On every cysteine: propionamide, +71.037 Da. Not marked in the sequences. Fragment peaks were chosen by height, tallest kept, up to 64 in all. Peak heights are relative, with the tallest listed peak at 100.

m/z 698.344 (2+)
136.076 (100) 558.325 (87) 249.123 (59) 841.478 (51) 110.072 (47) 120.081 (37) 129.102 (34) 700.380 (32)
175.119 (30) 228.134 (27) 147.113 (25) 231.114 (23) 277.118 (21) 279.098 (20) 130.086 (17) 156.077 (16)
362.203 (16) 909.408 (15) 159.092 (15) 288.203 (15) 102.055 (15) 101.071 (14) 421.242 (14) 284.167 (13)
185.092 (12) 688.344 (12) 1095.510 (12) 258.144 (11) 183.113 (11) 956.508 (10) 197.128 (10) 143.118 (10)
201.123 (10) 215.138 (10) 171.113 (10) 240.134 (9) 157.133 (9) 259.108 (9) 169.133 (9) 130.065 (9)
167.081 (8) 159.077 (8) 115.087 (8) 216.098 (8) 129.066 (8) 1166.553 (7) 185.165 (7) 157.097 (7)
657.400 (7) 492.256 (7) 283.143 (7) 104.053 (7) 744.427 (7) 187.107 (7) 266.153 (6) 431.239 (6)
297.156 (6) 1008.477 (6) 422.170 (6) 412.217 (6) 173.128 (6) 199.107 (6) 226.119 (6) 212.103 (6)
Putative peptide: EFYDPSVPVSQK
Match confidence: very strong
PTMs: none | Calculated mass: 1394.6718 Da | Explained intensity: 59% | Backbone bonds with an ion: 8 of 11 | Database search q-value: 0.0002 | Protein: Claudin-5 (CLDN5, O00501) | Taxon: Homo sapiens | Order not shown by the fragments: E1-F2, P8-V9, S10-Q11
What each peak is: 101.071: imm Q | 102.055: a1+ | 120.081: imm F | 129.102: y1-H2O+ | 130.086: y1-NH3+ | 136.076: imm Y | 147.113: y1+ | 157.097: int. PS-CO | 167.081: int. PS-H2O | 169.133: int. VP-CO | 185.092: int. PS | 187.107: int. SV | 197.128: int. VP | 216.098: int. SQ | 249.123: a2+ | 258.144: y2-NH3+ | 259.108: b2-H2O+ | 277.118: b2+ | 279.098: int. YD | 362.203: y3+ | 412.217: int. PVSQ | 421.242: y8++ | 422.170: b3-H2O+ | 558.325: y5+ | 657.400: y6+ | 744.427: y7+ | 841.478: y8+ | 956.508: y9+

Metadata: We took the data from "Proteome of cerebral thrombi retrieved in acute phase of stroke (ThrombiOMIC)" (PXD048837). Sample origin: Homo sapiens. Recorded for this sample: material: cerebral thrombus; clinical group: acute ischemic stroke with large vessel occlusion; treatment: mechanical thrombectomy; extract: gel portion 130-40 kDa, in-gel tryptic digest. Cleaved with trypsin. Acquisition: HCD on Q Exactive.